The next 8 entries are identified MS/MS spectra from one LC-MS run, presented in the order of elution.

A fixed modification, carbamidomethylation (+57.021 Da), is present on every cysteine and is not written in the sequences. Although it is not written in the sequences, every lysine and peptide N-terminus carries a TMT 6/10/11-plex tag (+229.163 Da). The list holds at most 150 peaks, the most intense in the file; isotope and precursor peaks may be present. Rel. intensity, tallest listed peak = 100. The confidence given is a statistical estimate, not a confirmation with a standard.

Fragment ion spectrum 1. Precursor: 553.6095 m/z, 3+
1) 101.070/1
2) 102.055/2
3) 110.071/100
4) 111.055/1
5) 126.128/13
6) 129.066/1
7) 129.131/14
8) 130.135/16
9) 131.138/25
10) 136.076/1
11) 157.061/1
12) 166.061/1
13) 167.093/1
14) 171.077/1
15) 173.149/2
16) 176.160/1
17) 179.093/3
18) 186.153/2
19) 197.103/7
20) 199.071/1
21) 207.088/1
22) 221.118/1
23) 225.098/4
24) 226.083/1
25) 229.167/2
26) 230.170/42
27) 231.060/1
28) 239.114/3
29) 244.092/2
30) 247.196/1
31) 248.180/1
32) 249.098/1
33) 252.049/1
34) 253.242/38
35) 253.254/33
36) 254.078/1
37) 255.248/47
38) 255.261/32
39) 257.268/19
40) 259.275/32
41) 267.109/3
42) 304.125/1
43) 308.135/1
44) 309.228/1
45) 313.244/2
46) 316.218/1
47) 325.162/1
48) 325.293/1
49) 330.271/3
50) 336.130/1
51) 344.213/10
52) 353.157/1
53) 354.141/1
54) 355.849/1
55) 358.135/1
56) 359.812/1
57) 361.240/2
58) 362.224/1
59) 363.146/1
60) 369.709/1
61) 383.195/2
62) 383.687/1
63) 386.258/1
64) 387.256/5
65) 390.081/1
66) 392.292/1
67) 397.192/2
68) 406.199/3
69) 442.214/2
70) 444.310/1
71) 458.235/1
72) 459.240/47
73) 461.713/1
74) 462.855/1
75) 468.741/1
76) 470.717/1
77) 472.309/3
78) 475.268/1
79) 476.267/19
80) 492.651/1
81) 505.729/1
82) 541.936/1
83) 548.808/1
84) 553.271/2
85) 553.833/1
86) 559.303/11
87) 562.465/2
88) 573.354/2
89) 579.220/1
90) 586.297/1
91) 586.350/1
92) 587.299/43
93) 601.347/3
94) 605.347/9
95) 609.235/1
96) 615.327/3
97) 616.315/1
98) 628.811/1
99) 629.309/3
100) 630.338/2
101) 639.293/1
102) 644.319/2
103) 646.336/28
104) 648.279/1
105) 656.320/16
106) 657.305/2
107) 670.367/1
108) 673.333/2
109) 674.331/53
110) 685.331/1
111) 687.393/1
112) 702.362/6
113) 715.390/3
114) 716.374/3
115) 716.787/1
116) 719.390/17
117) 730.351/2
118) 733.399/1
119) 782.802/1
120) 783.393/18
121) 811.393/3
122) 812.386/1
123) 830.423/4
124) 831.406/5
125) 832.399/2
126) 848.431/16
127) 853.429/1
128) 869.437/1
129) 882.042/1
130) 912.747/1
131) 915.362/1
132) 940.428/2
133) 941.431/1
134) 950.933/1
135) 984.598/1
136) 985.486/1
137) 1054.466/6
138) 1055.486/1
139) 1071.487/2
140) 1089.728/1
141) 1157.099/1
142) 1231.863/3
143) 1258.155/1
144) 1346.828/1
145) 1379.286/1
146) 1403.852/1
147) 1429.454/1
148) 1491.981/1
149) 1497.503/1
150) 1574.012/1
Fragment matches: y3 +KND 605.347, y4 +N 719.390, y5 +E 848.431, y6 +H 985.486, b1 +N 344.213, b2 +D 459.240, b3 +Q 587.299, b4 +S 674.331, b5 +H 811.393, b5++ 406.199, b6 +E 940.428, b6++ 470.717, b7 +N 1054.466, y2-NH3 231.060, y4-NH3 702.362, y5-H2O 830.423, y5-NH3 831.406, y7-NH3 1055.486, b2-NH3 442.214, b4-H2O 656.320, b4-NH3 657.305, b5-H2O++ 397.192, b6-H2O++ 461.713, a1 316.218, a3 559.303, a4 646.336, a5 783.393, int. SH-CO 197.103, int. SH-H2O 207.088, int. SH 225.098, int. HE-CO 239.114, int. DQ 244.092, int. HE-H2O 249.098, int. HE 267.109, int. SHE-H2O 336.130, int. QSH 353.157, int. SHE 354.141, int. NK-CO 444.310, int. NK 472.309, int. NKN 586.350, int. ENK 601.347, int. ENKN 715.390, immonium Q 101.070, immonium E 102.055, immonium H 110.071, tag ion 230.170, tag reporter 126.128, tag reporter 129.131, tag reporter 130.135, tag reporter 131.138, b6 iso1 941.431
Possible peptides:
#1 NDQSHENKND - 99%
Protein match: Large ribosomal subunit protein bL17m (MGAL_10B092953, A0A8B6DUV8) | Order not shown by the fragments: K8-D10

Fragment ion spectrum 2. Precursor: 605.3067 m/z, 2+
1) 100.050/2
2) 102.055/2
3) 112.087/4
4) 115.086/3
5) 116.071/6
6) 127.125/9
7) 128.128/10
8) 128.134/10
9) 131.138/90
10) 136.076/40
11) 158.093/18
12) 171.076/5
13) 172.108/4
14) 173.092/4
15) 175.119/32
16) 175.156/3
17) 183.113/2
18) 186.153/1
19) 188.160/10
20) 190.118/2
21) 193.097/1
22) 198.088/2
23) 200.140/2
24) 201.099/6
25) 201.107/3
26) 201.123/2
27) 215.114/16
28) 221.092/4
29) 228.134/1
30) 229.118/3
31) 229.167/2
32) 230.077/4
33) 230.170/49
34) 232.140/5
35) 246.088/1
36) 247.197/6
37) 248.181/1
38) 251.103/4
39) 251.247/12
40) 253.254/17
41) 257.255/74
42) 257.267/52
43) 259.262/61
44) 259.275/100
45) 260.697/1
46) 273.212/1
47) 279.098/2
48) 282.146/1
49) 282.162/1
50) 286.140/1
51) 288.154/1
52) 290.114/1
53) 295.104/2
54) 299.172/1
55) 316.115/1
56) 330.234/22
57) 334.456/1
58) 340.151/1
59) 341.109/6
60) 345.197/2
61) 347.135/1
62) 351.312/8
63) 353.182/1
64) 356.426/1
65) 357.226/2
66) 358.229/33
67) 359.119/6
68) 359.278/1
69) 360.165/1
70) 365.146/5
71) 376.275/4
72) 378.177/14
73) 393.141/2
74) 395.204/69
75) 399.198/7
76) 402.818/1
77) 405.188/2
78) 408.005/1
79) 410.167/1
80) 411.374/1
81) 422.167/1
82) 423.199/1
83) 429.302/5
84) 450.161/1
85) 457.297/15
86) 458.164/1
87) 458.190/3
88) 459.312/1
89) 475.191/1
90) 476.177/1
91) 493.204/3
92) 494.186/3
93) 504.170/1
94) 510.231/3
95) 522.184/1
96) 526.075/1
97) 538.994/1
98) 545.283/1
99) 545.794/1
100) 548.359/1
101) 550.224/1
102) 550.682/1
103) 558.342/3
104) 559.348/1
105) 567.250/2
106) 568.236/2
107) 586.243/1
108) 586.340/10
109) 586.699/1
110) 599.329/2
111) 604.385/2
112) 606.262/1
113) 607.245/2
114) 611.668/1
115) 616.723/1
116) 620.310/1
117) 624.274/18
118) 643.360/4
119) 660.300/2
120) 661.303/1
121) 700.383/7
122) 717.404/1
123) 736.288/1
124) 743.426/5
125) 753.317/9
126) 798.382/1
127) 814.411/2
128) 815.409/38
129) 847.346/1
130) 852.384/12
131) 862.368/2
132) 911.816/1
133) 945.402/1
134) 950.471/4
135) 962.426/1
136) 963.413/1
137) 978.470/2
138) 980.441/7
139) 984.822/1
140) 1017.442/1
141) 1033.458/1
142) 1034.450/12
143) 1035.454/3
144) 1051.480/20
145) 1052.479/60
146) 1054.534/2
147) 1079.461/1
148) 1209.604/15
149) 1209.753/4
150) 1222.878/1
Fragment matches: y1 +R 175.119, y2 +G 232.140, y3 +Y 395.204, y4 +D 510.231, y5 +G 567.250, y6 +G 624.274, y7 +E 753.317, y8 +V 852.384, b1 +Q 358.229, b2 +V 457.297, b3 +E 586.340, b4 +G 643.360, b5 +G 700.383, b6 +D 815.409, b7 +Y 978.470, y1-NH3 158.093, y2-NH3 215.114, y3-NH3 378.177, y4-NH3 493.204, y5-NH3 550.224, y6-NH3 607.245, y7-NH3 736.288, b6-NH3 798.382, a1 330.234, a2 429.302, a3 558.342, precursor 1209.604, int. GGD 230.077, int. VEG 286.140, int. EGGD 359.119, int. GGDY 393.141, immonium E 102.055, immonium R-NH3 112.087, immonium Y 136.076, tag ion 230.170, tag reporter 127.125, tag reporter 128.128, tag reporter 128.134, tag reporter 131.138, a3 iso1 559.348
Possible peptides:
#1 QVEGGDYGR - 99%
Protein match: Uncharacterized protein (MGAL_10B060702, A0A8B6BUM0) | Order not shown by the fragments: none

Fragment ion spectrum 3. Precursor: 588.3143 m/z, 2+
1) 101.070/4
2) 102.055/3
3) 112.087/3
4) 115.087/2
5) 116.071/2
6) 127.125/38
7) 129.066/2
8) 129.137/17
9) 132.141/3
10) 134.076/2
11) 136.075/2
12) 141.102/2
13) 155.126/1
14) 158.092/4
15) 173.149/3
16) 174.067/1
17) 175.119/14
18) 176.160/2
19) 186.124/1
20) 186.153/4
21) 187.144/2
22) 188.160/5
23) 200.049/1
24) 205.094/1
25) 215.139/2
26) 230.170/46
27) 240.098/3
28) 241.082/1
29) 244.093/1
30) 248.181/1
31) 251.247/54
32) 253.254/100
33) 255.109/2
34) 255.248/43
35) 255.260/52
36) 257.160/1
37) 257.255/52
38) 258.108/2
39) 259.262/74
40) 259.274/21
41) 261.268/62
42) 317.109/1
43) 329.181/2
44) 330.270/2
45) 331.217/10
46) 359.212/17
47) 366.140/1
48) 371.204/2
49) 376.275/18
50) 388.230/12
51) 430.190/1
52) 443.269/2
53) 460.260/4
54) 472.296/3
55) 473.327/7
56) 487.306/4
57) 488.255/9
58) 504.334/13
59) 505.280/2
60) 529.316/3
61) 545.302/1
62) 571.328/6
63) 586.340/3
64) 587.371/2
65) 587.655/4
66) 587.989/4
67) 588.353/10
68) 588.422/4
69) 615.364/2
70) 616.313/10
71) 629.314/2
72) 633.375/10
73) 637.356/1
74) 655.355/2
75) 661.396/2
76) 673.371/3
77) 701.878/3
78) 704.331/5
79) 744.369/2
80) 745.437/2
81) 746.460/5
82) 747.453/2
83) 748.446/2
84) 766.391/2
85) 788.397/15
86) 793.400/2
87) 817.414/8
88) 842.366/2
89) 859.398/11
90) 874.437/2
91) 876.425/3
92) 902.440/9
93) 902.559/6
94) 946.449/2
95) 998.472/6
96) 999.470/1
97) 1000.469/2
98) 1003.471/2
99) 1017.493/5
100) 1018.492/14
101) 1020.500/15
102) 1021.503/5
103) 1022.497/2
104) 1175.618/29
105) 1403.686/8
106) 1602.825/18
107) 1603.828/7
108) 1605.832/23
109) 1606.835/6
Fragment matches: y1 +R 175.119, y3 +NV 388.230, y7 704.331, y8 +L 817.414, b1 +E 359.212, b2 +L 472.296, b3 +G 529.316, b4 +G 586.340, b5 +S 673.371, b6 +D 788.397, b7 +N 902.440, y1-NH3 158.092, y2-NH3 257.160, y3-NH3 371.204, b5-H2O 655.355, a1 331.217, precursor 1175.618, immonium E 102.055, immonium R-NH3 112.087, tag ion 230.170, tag reporter 127.125, tag reporter 129.137
Possible peptides:
#1 ELGGSDNVR - 90%
Protein match: ADP-ribosylation factor-like protein 15 (MGAL_10B050764, A0A8B6G0G1) | Order not shown by the fragments: none

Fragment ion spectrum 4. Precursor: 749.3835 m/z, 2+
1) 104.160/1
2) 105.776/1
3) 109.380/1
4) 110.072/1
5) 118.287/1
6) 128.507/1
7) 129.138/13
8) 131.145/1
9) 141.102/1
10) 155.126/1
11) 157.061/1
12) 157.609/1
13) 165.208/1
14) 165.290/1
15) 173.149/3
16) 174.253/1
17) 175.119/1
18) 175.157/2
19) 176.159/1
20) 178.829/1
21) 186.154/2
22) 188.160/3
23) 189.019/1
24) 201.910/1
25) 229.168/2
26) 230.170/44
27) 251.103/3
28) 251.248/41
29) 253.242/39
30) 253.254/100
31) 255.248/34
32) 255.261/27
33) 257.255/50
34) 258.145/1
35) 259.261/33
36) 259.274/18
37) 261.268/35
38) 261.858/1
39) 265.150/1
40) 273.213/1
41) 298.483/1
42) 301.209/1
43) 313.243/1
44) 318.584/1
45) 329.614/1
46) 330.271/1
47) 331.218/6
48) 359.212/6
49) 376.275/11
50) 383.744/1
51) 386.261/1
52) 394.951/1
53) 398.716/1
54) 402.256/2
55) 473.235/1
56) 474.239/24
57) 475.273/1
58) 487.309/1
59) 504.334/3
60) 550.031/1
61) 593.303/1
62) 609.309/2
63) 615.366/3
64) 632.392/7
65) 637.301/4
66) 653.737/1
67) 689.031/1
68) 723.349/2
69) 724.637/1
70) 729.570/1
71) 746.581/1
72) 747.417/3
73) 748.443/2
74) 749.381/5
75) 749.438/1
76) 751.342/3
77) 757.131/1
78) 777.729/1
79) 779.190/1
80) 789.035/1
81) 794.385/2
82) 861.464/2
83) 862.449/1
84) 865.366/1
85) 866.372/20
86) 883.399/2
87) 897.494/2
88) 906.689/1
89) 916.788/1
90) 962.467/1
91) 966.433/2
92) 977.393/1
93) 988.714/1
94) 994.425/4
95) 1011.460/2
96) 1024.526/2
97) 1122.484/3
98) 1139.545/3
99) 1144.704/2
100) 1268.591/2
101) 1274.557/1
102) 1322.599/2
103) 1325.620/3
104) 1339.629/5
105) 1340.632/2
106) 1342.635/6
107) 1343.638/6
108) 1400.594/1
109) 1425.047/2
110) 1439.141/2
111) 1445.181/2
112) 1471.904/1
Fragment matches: y1 +K 376.275, y2 +Q 504.334, y3 +Q 632.392, y4 +D 747.417, y5 +N 861.464, y6 +Y 1024.526, y7 +D 1139.545, b1 +E 359.212, b2 +D 474.239, b3 +Y 637.301, b4 +N 751.342, b5 +D 866.372, b6 +Q 994.425, b7 +Q 1122.484, y2-NH3 487.309, y3-NH3 615.366, b6-NH3 977.393, a1 331.218, a3 609.309, a4 723.349, a6 966.433, precursor++ 749.381, tag ion 230.170, tag reporter 129.138, tag reporter 131.145
Possible peptides:
#1 EDYNDQQK - 99%
Protein match: DNA mismatch repair protein MSH2 (MGAL_10B085321, A0A8B6BLZ7) | Order not shown by the fragments: none

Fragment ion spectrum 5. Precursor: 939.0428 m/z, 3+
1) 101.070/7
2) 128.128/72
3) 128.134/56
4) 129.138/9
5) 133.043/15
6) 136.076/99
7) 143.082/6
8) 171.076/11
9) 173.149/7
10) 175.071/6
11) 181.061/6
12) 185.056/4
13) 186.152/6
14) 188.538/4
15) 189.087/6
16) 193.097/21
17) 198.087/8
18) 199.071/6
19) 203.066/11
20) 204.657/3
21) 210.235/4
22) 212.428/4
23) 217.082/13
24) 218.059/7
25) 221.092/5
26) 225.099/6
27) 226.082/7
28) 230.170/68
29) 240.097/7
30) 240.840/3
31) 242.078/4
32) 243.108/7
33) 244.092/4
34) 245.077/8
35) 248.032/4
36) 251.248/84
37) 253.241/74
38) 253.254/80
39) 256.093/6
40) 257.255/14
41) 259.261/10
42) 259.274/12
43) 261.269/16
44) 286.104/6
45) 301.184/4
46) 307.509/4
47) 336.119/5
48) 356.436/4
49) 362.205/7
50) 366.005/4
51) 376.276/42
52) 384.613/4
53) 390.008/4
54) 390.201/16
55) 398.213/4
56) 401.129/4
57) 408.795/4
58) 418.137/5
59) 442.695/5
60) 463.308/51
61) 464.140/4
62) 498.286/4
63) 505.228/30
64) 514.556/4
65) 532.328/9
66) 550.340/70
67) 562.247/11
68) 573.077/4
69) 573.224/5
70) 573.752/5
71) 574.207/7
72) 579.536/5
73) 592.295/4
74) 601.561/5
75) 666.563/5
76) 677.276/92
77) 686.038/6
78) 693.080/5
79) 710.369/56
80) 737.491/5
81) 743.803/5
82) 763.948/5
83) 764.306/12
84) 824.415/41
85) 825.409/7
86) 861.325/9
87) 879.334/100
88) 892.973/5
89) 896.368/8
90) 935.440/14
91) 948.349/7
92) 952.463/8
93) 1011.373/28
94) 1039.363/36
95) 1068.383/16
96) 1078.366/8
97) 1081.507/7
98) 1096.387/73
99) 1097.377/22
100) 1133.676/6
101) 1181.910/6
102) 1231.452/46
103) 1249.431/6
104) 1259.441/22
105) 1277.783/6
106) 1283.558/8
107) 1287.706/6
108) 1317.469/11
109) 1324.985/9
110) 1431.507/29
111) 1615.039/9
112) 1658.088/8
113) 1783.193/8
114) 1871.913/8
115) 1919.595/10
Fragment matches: y1 +K 376.276, y2 +S 463.308, y3 +S 550.340, y4 +C 710.369, y5 +N 824.415, y6 +Q 952.463, y7 +E 1081.507, y9 +SD 1283.558, b1 +C 390.201, b2 +D 505.228, b3 +G 562.247, b4 +D 677.276, b5 +S 764.306, b6 +D 879.334, b7 +C 1039.363, b8 +G 1096.387, b9 +Y 1259.441, b11 +GD 1431.507, y3-H2O 532.328, y6-NH3 935.440, b6-H2O 861.325, b8-H2O 1078.366, a1 362.205, a7 1011.373, a9 1231.452, int. TS-H2O 171.076, int. SS 175.071, int. DS-H2O 185.056, int. TS 189.087, int. GY-CO 193.097, int. DT-H2O 199.071, int. DS 203.066, int. DT 217.082, int. CG 218.059, int. GY 221.092, int. QN 243.108, int. DE 245.077, int. YGD 336.119, immonium Q 101.070, immonium C(cam) 133.043, immonium Y 136.076, tag ion 230.170, tag reporter 128.128, tag reporter 128.134, tag reporter 129.138
Possible peptides:
#1 CDGDSDCGYGDTSDEQNCSSK - 99%
Protein match: Uncharacterized protein (AM593_03097, A0A3L5TUH1) | Order not shown by the fragments: G10-D11, S13-D14

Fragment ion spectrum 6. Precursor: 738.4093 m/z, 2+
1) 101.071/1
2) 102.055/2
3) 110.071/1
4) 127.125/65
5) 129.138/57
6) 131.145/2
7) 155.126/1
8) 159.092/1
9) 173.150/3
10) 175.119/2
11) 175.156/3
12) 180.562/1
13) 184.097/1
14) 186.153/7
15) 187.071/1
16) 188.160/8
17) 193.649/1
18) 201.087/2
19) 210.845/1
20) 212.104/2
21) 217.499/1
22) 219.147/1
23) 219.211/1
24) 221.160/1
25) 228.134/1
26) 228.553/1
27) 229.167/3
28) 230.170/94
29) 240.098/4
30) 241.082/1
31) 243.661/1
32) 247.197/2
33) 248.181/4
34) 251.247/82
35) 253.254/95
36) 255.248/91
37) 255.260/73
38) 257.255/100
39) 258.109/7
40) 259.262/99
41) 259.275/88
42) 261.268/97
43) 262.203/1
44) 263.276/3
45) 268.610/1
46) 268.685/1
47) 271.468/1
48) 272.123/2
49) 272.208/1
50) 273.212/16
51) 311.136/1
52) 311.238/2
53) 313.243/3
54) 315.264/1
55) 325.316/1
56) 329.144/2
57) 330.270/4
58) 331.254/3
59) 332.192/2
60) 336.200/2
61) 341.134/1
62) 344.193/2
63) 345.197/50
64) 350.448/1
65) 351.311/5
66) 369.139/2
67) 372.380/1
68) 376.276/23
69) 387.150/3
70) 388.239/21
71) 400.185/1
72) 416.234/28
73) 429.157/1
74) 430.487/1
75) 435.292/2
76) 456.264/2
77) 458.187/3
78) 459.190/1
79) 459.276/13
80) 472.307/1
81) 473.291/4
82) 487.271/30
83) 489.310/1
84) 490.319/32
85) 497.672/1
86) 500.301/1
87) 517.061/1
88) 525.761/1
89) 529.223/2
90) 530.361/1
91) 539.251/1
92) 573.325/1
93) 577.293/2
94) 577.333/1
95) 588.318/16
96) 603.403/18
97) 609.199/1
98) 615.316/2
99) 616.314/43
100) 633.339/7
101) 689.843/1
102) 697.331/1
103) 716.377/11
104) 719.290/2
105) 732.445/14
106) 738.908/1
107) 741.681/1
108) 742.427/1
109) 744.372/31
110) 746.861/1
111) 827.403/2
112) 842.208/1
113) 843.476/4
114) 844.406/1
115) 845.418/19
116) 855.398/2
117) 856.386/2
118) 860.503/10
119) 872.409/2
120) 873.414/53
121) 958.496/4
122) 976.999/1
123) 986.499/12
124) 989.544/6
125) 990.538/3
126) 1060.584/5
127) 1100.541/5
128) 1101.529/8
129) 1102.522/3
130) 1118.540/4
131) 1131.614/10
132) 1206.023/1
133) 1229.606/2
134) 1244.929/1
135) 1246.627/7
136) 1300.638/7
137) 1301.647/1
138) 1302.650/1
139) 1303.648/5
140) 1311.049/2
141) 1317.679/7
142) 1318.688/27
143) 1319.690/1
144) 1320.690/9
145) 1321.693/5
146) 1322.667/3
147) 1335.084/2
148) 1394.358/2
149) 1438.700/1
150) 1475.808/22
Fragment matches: y1 +K 376.276, y2 +N 490.319, y3 +I 603.403, y4 +E 732.445, y5 +Q 860.503, y6 +E 989.544, y7 +A 1060.584, y8 +A 1131.614, b1 +D 345.197, b2 +A 416.234, b3 +A 487.271, b4 +E 616.314, b5 +Q 744.372, b6 +E 873.414, b7 +I 986.499, b8 +N 1100.541, y2-H2O 472.307, y2-NH3 473.291, y5-NH3 843.476, b6-H2O 855.398, b6-NH3 856.386, a2 388.239, a3 459.276, a4 588.318, a5 716.377, a6 845.418, precursor 1475.808, int. AAE 272.123, int. AEQ-H2O 311.136, int. AEQ 329.144, int. EQE-H2O 369.139, int. EQE 387.150, int. AAEQ 400.185, int. AEQE 458.187, immonium Q 101.071, immonium E 102.055, tag ion 230.170, tag reporter 127.125, tag reporter 129.138, tag reporter 131.145, int. AEQE iso1 459.190
Possible peptides:
#1 DAAEQEINK - 99%
Protein match: L-Fucosyltransferase (MGAL_10B064450, A0A8B6CV15) | Order not shown by the fragments: none

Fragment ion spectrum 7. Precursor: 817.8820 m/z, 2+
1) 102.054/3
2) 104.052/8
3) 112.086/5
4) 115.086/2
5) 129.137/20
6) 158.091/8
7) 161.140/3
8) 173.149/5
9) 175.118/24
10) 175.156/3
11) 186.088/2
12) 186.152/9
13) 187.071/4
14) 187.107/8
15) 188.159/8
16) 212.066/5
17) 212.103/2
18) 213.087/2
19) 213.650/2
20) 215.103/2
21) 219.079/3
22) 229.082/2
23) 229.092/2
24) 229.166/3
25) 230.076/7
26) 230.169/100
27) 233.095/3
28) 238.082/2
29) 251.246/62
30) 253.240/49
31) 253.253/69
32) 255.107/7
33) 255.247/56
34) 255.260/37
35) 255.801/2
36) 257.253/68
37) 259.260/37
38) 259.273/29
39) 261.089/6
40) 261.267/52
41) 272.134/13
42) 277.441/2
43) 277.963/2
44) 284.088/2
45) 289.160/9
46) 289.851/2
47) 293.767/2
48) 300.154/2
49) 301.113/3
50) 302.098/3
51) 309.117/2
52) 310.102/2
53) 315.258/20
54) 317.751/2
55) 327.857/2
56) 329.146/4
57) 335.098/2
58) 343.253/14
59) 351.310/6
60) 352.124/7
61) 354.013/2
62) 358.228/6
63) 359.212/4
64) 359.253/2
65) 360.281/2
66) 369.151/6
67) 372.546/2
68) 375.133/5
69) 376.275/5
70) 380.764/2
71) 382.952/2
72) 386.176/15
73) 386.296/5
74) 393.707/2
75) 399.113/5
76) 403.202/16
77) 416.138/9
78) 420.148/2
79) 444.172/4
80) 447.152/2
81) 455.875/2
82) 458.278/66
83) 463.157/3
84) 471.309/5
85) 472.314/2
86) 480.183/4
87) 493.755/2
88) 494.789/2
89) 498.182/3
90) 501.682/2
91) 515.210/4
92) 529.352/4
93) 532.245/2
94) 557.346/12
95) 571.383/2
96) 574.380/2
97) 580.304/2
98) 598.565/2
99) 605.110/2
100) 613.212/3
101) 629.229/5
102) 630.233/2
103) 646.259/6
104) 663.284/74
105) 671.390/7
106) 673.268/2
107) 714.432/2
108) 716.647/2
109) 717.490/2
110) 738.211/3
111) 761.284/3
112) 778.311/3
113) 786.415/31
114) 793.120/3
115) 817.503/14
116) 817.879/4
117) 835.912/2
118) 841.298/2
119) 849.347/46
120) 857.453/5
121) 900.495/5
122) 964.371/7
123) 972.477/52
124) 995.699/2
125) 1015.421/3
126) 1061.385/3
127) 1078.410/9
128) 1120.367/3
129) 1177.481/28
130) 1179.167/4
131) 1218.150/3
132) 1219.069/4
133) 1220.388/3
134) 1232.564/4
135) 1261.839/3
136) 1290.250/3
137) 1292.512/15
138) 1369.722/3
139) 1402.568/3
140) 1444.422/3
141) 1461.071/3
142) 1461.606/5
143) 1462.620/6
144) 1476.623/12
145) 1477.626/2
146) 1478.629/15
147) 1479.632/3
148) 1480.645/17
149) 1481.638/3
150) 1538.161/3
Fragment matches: y1 +R 175.118, y2 +N 289.160, y3 +N 403.202, y4 +E 532.245, y5 +M 663.284, y6 +D 778.311, y7 +A 849.347, y8 +D 964.371, y9 +N 1078.410, y10 +V 1177.481, y11 +D 1292.512, b1 +I 343.253, b2 +D 458.278, b3 +V 557.346, b4 +N 671.390, b5 +D 786.415, b6 +A 857.453, b7 +D 972.477, b9 +ME 1232.564, y1-NH3 158.091, y2-NH3 272.134, y3-NH3 386.176, y5-NH3 646.259, y6-NH3 761.284, y9-NH3 1061.385, a1 315.258, a3 529.352, precursor++ 817.879, int. NDA 301.113, int. DAD 302.098, int. DVN 329.146, int. MEN 375.133, int. NDAD 416.138, int. DVND 444.172, int. ADME 447.152, immonium E 102.054, immonium M 104.052, immonium R-NH3 112.086, tag ion 230.169, tag reporter 129.137
Possible peptides:
#1 IDVNDADMENNR - 99%
Protein match: E1 ubiquitin-activating enzyme (MGAL_10B049942, A0A8B6GA17) | Order not shown by the fragments: none

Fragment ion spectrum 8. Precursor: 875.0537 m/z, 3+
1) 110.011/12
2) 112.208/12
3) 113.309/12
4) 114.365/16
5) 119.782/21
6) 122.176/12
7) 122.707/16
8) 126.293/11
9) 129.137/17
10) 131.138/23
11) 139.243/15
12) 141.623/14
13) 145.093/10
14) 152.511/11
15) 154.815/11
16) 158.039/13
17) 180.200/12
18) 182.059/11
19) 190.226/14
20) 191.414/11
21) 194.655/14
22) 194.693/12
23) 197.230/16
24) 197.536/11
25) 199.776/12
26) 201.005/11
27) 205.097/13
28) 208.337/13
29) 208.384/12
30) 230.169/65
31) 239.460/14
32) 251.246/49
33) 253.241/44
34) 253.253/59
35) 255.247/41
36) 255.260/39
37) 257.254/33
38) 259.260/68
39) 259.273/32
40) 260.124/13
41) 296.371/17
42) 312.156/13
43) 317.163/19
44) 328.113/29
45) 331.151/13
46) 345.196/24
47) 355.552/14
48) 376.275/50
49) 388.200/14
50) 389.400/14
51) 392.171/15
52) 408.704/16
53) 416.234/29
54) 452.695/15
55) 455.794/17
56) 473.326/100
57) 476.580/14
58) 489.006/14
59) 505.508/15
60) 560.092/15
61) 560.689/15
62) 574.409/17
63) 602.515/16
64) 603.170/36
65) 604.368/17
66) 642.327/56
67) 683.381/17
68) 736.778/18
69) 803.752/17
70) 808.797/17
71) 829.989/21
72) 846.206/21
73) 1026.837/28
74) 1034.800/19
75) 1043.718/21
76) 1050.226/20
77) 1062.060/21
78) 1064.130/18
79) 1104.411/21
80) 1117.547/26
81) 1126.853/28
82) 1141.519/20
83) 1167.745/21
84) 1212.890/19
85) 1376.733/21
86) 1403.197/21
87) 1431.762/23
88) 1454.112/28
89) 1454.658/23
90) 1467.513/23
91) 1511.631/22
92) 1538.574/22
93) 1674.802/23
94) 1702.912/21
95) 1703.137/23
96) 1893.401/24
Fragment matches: y1 +K 376.275, y2 +P 473.326, y3 +M 604.368, b1 +D 345.196, b2 +A 416.234, b4 +PE 642.327, b9 1141.519, tag ion 230.169, tag reporter 129.137, tag reporter 131.138
Possible peptides:
#1 DAPEPTGDEPDDCDFEMPK - 90%
Protein match: Dynein heavy chain, axonemal (MGAL_10B002493, A0A8B6FN07) | Order not shown by the fragments: P3-E4, P5-E9, P10-E16

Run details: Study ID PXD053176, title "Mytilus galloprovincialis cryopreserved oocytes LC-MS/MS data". The sample under study is from Mytilus galloprovincialis. Recorded for this sample: material: oocytes; multiplexed conditions: seawater control, DMSO 1.5 M, ethylene glycol 1.5 M, each cryoprotectant with flash freezing or monitored slow freezing; fraction: 1. The peptides come from proteins digested with trypsin. The data come from LTQ Orbitrap Elite.